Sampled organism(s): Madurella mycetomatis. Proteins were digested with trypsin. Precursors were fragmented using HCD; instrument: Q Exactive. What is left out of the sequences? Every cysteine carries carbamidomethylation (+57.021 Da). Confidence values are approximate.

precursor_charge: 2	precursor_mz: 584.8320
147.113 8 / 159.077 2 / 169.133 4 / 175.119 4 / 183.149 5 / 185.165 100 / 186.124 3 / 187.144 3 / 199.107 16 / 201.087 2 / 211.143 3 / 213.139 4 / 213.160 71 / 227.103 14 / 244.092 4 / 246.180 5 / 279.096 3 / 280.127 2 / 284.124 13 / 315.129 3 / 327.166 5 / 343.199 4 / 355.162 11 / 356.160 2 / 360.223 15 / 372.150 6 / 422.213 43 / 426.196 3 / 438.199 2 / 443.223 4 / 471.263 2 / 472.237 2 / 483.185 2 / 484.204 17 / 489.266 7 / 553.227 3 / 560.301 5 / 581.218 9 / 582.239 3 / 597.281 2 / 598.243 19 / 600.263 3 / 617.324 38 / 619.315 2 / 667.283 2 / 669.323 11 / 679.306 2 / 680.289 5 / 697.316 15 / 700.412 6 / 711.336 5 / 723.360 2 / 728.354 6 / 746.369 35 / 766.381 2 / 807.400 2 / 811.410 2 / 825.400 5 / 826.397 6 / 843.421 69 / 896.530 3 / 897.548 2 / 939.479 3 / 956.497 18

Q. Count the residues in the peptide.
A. Length: 11 residues.

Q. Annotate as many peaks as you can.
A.
ion	m/z
y1 +K	147.113
y2 +V	246.180
y3 +N	360.223
y4 +E	489.266
y5 +A	560.301
y6 +G	617.324
y7 +E	746.369
y8 +P	843.421
y8(2+)	422.213
y9 +L	956.497
b2 +VI	213.160
y3-17	343.199
y4-17	472.237
y7-18	728.354
y8-18	825.400
y8-17	826.397
y9-17	939.479
a2	185.165
int LP-28	183.149
int PE-28	199.107
int AE	201.087
int LP	211.143
int PE	227.103
int EN	244.092
int PEG	284.124
int AEN	315.129
int PEGA	355.162
int GAEN	372.150
int PEGAE	484.204
int PEGAEN	598.243

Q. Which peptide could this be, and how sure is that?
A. VILPEGAENVK
Confidence: secure, 99%
Also possible: none found

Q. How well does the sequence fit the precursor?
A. Computed m/z 584.8322, giving -0.4 ppm error.